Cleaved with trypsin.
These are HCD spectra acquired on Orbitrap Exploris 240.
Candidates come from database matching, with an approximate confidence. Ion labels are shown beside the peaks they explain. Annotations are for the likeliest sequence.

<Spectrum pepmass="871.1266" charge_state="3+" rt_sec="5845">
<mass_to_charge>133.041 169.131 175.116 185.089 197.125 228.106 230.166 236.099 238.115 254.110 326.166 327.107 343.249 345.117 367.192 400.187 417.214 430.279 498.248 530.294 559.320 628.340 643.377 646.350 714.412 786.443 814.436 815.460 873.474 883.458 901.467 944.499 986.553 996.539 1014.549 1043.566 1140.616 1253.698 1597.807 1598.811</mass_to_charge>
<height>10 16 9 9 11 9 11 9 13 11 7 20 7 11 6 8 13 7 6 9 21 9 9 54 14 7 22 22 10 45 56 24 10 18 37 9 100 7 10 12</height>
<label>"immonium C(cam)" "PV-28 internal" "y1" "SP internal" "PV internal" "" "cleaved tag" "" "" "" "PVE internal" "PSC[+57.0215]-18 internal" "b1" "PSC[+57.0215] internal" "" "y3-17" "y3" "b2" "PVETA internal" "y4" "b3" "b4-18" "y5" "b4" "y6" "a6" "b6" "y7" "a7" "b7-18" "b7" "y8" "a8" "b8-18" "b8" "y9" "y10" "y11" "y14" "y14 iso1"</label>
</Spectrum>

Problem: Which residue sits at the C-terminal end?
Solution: That is arginine (R).

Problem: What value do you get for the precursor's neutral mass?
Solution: The value is 2610.358 Da, the product of (m/z − 1.00728) and 3.

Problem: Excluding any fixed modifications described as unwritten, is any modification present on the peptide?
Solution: Yes, it carries a TMT 6/10/11-plex tag on the N-terminus and carbamidomethylation on C11.

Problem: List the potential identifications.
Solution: [+229.1629]-LSESPASLPSC[+57.0215]LPVETALINQR 0.99